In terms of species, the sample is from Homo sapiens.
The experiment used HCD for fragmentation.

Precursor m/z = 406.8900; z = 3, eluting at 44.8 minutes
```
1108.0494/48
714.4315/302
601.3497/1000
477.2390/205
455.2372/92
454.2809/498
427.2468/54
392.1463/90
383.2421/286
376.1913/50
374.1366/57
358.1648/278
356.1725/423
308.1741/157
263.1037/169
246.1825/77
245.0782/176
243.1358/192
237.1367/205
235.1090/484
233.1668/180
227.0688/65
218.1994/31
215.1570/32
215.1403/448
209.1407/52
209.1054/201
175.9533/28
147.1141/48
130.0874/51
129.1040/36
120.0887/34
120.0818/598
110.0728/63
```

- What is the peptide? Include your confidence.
  LEDFIFAHVK - 99%

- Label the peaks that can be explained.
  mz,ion
110.0728,imm. H
120.0818,imm. F
129.1040,y(1)-H2O
130.0874,y(1)-NH3
147.1141,y(1)
209.1054,internal AH
209.1407,internal HV-CO
215.1403,a(2)
227.0688,internal ED-H2O
235.1090,internal DF-CO
237.1367,internal HV
243.1358,b(2)
245.0782,internal ED
246.1825,y(2)
263.1037,internal DF
308.1741,internal AHV
356.1725,internal FAH
358.1648,b(3)
374.1366,internal EDF-H2O
376.1913,internal DFI
383.2421,y(3)
392.1463,internal EDF
454.2809,y(4)
601.3497,y(5)
714.4315,y(6)

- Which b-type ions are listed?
  b2 and b3.